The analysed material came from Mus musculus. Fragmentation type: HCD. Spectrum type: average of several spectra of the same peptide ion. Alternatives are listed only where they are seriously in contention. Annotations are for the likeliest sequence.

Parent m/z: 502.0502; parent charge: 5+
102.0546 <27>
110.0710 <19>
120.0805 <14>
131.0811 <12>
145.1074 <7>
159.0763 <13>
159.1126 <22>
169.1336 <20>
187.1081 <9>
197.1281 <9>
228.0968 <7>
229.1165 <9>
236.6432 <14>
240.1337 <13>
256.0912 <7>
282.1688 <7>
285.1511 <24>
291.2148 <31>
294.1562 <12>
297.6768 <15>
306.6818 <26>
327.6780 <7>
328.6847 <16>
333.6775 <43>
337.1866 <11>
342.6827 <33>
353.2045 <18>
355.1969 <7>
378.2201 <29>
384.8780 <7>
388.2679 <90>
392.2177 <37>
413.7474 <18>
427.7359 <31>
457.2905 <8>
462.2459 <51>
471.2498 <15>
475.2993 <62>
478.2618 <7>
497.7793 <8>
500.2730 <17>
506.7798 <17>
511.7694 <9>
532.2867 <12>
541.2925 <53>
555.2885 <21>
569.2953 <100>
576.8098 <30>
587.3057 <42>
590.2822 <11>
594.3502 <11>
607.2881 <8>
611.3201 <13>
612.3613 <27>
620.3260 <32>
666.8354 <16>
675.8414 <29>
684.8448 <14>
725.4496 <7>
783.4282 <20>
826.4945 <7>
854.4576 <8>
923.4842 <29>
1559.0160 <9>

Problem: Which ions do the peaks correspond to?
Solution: 291.2148 -> y1 +K[iTRAQ4plex]; 388.2679 -> y2 +P; 475.2993 -> y3 +S; 612.3613 -> y4 +H; 306.6818 -> y4(2+); 725.4496 -> y5 +L; 826.4945 -> y6 +T; 413.7474 -> y6(2+); 506.7798 -> y8(2+) +GE; 590.2822 -> y9(2+) +S[Phospho]; 282.1688 -> b1 +[iTRAQ4plex]-H; 353.2045 -> b2 +A; 500.2730 -> b3 +F; 587.3057 -> b4 +S; 294.1562 -> b4(2+); 342.6827 -> b5(2+) +P; 783.4282 -> b6 +V; 392.2177 -> b6(2+); 854.4576 -> b7 +A; 427.7359 -> b7(2+); 471.2498 -> b8(2+) +S; 457.2905 -> y3-H2O; 594.3502 -> y4-H2O; 297.6768 -> y4-H2O(2+); 497.7793 -> y8-H2O(2+); 541.2925 -> y9-H3PO4(2+); 576.8098 -> y10-H3PO4(2+); 620.3260 -> y11-H3PO4(2+); 684.8448 -> y12-H3PO4(2+); 569.2953 -> b4-H2O; 285.1511 -> b4-H2O(2+); 333.6775 -> b5-H2O(2+); 923.4842 -> b8-H2O; 462.2459 -> b8-H2O(2+); 131.0811 -> int AS-CO; 159.0763 -> int AS; 159.1126 -> int SV-CO; 169.1336 -> int PV-CO; 187.1081 -> int SV; 197.1281 -> int PV; 229.1165 -> int VE; 355.1969 -> int SPVA; 102.0546 -> immonium E; 110.0710 -> immonium H; 120.0805 -> immonium F; 145.1074 -> whole tag

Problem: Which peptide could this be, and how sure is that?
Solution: [iTRAQ4plex]-HAFSPVASVESAS[Phospho]GETLHSPK[iTRAQ4plex]
Confidence in the match: 0.95

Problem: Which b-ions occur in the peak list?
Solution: b1, b2, b3, b4, b5, b6, b7 and b8.

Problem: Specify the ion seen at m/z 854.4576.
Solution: m/z 854.4576 is identified as b7, representing the first 7 residues (HAFSPVA), charge 1+.

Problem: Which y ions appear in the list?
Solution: y1, y2, y3, y4, y5, y6, y8 and y9.

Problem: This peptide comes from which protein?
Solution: Alpha-2-HS-glycoprotein (Ahsg, P29699), residues 302 to 322.